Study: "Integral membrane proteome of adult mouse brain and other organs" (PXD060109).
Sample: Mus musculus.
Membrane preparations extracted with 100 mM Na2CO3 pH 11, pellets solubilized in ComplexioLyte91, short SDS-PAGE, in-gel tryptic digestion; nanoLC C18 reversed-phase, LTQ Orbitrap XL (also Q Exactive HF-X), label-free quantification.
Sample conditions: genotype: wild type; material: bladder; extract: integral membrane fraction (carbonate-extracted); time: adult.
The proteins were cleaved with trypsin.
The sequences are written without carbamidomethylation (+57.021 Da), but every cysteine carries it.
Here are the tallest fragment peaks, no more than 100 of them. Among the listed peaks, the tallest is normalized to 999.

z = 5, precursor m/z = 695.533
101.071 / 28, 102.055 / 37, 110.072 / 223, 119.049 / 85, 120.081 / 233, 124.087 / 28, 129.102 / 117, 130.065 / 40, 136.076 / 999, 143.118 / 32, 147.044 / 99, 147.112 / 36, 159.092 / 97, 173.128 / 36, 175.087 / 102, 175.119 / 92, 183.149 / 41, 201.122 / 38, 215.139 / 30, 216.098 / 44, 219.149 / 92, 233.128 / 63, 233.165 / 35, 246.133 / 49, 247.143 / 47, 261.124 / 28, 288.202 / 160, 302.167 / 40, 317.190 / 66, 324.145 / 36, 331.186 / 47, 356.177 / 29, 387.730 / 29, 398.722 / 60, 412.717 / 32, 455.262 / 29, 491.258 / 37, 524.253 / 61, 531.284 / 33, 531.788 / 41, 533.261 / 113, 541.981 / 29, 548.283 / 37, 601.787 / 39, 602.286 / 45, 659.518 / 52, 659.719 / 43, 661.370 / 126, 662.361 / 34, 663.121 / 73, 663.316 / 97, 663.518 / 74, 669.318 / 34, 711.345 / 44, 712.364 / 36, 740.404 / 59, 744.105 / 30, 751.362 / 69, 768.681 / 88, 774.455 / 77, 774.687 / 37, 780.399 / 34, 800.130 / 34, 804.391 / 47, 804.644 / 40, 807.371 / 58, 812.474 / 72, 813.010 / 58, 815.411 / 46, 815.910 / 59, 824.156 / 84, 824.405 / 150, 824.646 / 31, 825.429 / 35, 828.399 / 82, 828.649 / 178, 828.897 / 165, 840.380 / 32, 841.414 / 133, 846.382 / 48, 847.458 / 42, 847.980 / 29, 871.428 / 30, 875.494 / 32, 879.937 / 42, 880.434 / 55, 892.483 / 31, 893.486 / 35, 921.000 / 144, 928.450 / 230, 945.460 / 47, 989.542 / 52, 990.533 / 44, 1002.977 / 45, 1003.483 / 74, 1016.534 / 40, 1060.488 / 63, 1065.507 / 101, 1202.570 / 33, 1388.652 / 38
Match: YPIE[+14.0157]HGIITNW[+15.9949]DDMEKIWHHSFYNELR
Match confidence: 0.90
Mods: methylation on E4 and oxidation on W11 | Elemental formula: C160H225N41O45S | Monoisotopic mass: 3472.6299 Da | Share of listed intensity explained: 54%
Peak identities: 175.119 [y1] | 288.202 [y2] | 531.284 [y4] | 841.414 [y6] | 928.450 [y7] | 1065.507 [y8] | 533.261 [y8++] | 1202.570 [y9] | 601.787 [y9++] | 1388.652 [y10] | 751.362 [y11++] | 815.411 [y12++] | 879.937 [y13++] | 945.460 [y14++] | 1002.977 [y15++] | 1060.488 [y16++] | 774.687 [y17+++] | 846.382 [y19+++] | 261.124 [b2] | 711.345 [b6] | 356.177 [b6++] | 412.717 [b7++] | 824.405 [y6-NH3] | 524.253 [y8-H2O++] | 871.428 [y13-NH3++] | 233.128 [a2] | 215.139 [internal-IT] | 216.098 [internal-TN] | 324.145 [internal-WH] | 491.258 [internal-PIE[+14.0157]H] | 548.283 [internal-PIE[+14.0157]HG] | 661.370 [internal-PIE[+14.0157]HGI] | 102.055 [Imm-E] | 110.072 [Imm-H] | 120.081 [Imm-F] | 136.076 [Imm-Y] | 159.092 [Imm-W] | 602.286 [y9++ isotope] | 815.910 [y12++ isotope] | 880.434 [y13++ isotope] | 1003.483 [y15++ isotope]